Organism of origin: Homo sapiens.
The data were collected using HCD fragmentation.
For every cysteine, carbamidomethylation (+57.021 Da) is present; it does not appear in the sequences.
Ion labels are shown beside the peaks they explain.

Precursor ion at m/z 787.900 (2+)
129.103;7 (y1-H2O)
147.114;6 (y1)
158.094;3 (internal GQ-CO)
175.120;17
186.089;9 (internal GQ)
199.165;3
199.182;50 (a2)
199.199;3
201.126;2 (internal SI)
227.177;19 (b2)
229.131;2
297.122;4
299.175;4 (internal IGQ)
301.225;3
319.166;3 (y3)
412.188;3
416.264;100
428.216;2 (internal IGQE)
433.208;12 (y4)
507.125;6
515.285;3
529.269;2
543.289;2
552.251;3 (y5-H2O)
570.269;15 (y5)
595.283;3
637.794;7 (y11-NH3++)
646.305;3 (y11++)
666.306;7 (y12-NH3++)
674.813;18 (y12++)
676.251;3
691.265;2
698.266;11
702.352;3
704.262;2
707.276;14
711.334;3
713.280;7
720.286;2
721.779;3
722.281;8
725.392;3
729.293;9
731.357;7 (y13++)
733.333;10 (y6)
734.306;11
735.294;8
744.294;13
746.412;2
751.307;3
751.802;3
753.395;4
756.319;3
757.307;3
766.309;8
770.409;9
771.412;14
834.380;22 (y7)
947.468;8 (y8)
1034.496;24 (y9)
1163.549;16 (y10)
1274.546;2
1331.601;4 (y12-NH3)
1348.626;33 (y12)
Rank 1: IIGQESITYHNGDK
Chance of being right: 0.99
Modifications: none | Backbone bonds with an ion: 12 of 13 | Protein's organism: Homo sapiens | Observed mass: 1573.785 Da